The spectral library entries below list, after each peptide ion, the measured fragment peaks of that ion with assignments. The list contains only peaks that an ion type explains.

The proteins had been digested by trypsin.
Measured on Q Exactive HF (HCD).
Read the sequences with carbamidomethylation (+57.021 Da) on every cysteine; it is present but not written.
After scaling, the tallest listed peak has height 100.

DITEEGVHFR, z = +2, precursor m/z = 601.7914
1. mz: 974.468, int: 53.4 = y8
2. mz: 873.419, int: 24.6 = y7
3. mz: 744.379, int: 36.4 = y6
4. mz: 615.336, int: 35.9 = y5
5. mz: 558.314, int: 5.1 = y4
6. mz: 487.737, int: 22.4 = y8(2+)
7. mz: 459.249, int: 18.2 = y3
8. mz: 360.139, int: 5.6 = internal TEE
9. mz: 330.166, int: 11.1 = b3
10. mz: 322.186, int: 13.6 = y2
11. mz: 312.154, int: 8.5 = b3-18
12. mz: 231.097, int: 13.7 = internal TE
13. mz: 229.118, int: 27.2 = b2
14. mz: 215.138, int: 6.9 = internal IT
15. mz: 203.102, int: 8.4 = internal TE-28
16. mz: 201.123, int: 100.0 = a2
17. mz: 197.129, int: 23.7 = internal IT-18
18. mz: 175.119, int: 20.8 = y1
Probability: 0.99